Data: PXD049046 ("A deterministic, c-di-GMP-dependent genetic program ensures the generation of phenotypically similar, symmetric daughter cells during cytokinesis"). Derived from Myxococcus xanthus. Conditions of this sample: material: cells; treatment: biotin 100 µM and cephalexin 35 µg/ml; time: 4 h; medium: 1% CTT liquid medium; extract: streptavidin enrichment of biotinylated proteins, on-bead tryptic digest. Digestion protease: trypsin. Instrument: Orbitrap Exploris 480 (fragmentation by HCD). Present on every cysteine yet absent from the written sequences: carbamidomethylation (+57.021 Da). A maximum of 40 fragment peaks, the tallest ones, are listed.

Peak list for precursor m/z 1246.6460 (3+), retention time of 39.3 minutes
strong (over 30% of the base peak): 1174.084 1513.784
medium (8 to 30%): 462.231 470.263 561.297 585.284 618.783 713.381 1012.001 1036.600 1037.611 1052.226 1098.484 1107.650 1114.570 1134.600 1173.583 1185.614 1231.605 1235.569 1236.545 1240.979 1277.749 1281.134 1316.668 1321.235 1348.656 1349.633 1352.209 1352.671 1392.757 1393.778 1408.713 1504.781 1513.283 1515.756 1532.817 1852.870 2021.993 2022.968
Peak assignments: 462.231 (y4); 470.263 (b5); 561.297 (y5); 585.284 (b6); 713.381 (b7); 1036.600 (b10); 1098.484 (y9); 1107.650 (b11); 1173.583 (y22^2+); 1235.569 (y10); 1240.979 (precursor-NH3^3+); 1277.749 (b13); 1348.656 (y11); 1392.757 (b14); 1504.781 (y29-NH3^2+); 1513.283 (y29^2+); 2021.993 (y18)
Top hit: ALVDADKPILAAVDGPAVGIGTTMLLHCDYVVASER
How sure: 0.90
Mods: only the fixed ones; Error: -0.2 ppm; Bonds covered: 13 of 35; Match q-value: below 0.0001; Protein: Enoyl-CoA hydratase/isomerase family protein (MXAN_7157, Q1CWF3); Precursor neutral mass: 3736.916 Da